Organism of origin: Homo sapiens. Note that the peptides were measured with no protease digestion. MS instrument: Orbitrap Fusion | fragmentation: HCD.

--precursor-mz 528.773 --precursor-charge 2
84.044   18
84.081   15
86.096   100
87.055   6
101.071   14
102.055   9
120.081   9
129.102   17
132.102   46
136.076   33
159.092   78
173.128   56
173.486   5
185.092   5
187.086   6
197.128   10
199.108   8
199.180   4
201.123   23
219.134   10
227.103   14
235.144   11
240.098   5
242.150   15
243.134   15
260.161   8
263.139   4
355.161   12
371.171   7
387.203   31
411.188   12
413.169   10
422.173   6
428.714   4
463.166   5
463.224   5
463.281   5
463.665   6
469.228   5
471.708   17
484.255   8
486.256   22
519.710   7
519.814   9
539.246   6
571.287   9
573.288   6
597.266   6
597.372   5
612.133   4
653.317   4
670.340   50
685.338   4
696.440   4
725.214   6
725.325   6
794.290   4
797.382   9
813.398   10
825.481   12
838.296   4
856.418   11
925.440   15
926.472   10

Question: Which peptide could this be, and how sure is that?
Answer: {"SLWPSPEQL": "99%"}

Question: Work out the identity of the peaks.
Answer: 84.044 Imm-E-18; 86.096 Imm-L/I; 101.071 Imm-Q; 102.055 Imm-E; 132.102 y1; 159.092 Imm-W; 173.128 a2; 185.092 int PS; 199.108 int PE-28; 201.123 b2; 227.103 int PE; 242.150 y2-18; 243.134 y2-17; 260.161 y2; 355.161 int PEQ; 371.171 int WPS; 387.203 b3; 411.188 int PSPE; 469.228 y4-17; 484.255 b4; 486.256 y4; 539.246 int PSPEQ; 571.287 b5; 573.288 y5; 653.317 y6-17; 670.340 y6; 797.382 b7; 856.418 y7; 925.440 b8

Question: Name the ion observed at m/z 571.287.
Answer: The ion observed at m/z 571.287 is b5. It represents the first 5 residues (SLWPS), charge 1+.

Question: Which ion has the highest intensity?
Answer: mz=86.096; ion=Imm-L/I; description=the immonium ion of leucine or isoleucine